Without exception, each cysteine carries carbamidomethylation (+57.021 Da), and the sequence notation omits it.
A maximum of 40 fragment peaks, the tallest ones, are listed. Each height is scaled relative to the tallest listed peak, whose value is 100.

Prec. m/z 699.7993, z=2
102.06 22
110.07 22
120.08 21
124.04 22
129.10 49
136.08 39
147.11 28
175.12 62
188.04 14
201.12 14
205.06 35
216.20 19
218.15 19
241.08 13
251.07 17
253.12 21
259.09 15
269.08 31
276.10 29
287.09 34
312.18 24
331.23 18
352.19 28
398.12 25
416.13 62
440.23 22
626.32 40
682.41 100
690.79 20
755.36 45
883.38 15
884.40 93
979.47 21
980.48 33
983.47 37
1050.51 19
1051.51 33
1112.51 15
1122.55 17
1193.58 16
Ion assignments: 102.06 = immonium E, 110.07 = immonium H, 175.12 = y1, 259.09 = a2, 269.08 = b2-H2O, 287.09 = b2, 312.18 = y2, 398.12 = b3-H2O, 416.13 = b3, 440.23 = y3, 626.32 = y4, 690.79 = parent-H2O++, 755.36 = y5, 884.40 = y6, 983.47 = y7, 1112.51 = y8
Top hit: [Acetyl]-EDEVEEWQHR 70%; or something unlisted 30%

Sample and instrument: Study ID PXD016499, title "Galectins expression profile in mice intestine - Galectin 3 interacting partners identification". Taxon: Mus musculus. Experimental condition: strain: C57BL/6; material: jejunum enterocytes. Digested with trypsin. For these spectra the fragmentation method was HCD.